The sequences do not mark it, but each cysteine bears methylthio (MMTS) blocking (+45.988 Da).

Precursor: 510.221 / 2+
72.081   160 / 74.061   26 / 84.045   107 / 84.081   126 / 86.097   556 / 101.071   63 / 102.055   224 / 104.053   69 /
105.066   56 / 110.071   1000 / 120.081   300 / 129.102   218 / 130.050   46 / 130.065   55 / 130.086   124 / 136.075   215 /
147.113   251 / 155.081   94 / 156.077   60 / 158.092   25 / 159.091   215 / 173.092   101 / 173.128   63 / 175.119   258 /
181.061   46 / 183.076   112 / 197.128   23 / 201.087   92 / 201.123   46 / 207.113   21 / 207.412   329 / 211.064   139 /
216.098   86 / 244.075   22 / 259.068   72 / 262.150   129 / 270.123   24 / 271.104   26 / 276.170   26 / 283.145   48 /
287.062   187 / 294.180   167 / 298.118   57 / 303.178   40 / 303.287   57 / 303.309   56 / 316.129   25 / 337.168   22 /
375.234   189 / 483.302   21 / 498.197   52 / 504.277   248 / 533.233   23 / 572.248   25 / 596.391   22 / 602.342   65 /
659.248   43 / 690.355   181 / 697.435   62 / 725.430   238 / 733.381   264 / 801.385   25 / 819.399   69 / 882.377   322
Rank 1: HCMQLWR (0.99)
Elemental formula: C43H66N14O9S3; Explained intensity: 40%; Bond coverage: 5 of 6; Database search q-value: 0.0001; Source protein: UDP-N-acetylglucosamine--peptide N-acetylglucosaminyltransferase 110 kDa subunit (Ogt, Q8CGY8); Order not shown by the fragments: Q4-L5
Assigned peaks:
imm. Q-NH3: 84.045
imm. L/I: 86.097
imm. Q: 101.071
imm. M: 104.053
imm. H: 110.071
y1-NH3+: 158.092
imm. W: 159.091
y1+: 175.119
a2+: 259.068
b2+: 287.062
y4+: 602.342
b5+: 659.248
y5+: 733.381
y6+: 882.377

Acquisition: Origin (species): Mus musculus. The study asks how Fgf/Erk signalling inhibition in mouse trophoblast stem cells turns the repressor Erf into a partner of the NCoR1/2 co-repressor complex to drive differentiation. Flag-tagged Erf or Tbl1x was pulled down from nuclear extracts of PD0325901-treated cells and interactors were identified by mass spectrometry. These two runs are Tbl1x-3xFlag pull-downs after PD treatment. Sample conditions: strain: TSGFP trophoblast stem cell line; material: trophoblast stem cells; genotype: Tbl1x-3xFlag overexpression; treatment: PD0325901; dose: 3 µM; extract: anti-FLAG co-immunoprecipitation of nuclear extract, on-bead digest; method: Q Exactive HF. Proteins were subjected to digestion with trypsin. The technique used to fragment the peptides was HCD.